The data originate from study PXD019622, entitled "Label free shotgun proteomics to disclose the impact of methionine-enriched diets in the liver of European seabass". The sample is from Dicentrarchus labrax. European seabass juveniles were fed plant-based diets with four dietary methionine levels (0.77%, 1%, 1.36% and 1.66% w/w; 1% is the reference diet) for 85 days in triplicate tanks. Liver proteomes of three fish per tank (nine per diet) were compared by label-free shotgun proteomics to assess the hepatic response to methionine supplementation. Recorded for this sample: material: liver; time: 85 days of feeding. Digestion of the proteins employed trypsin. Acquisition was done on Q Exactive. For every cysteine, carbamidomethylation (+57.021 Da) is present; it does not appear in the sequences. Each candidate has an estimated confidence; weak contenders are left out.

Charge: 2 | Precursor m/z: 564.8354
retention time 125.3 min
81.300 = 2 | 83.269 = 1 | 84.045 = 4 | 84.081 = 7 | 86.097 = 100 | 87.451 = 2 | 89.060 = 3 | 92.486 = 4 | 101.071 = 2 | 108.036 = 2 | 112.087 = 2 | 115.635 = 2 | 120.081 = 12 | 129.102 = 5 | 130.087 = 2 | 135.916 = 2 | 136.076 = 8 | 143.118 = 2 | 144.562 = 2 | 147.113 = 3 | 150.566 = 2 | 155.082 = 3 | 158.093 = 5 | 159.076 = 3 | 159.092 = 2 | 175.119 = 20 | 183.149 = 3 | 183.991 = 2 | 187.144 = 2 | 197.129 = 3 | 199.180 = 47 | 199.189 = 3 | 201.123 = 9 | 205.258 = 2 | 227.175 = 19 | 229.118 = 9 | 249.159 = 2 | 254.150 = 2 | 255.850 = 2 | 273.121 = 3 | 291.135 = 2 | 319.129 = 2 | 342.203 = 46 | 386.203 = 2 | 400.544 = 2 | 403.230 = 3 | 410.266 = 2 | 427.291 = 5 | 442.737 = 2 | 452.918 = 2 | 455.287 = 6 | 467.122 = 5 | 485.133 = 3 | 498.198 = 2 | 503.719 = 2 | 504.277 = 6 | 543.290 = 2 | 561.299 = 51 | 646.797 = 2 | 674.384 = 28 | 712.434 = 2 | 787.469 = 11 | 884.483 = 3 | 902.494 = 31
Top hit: LLDLLGTLDR
P(correct): 99%
Modifications: none
Molecular formula: C50H89N13O16
Calculated monoisotopic mass: 1127.6550 Da
Error: +1.1 ppm
Intensity explained: 78%
Backbone bonds with an ion: 7 of 9
Organism: Dicentrarchus labrax
What each peak is:
| m/z | ion |
|---|---|
| 86.097 | imm L/I |
| 561.299 | y5 |
| 199.180 | a2 |
| 342.203 | b3 |
| 902.494 | y8 |
| 674.384 | y6 |
| 175.119 | y1 |
| 227.175 | b2 |
| 787.469 | y7 |
| 229.118 | internal LD |
| 201.123 | internal LD-CO |
| 504.277 | y4 |
| 455.287 | b4 |
| 158.093 | y1-NH3 |
| 427.291 | a4 |
| 273.121 | y2-NH3 |
| 403.230 | y3 |
| 884.483 | y8-H2O |
| 159.076 | internal GT |
| 386.203 | y3-NH3 |
| 543.290 | y5-H2O |
| 112.087 | imm R-NH3 |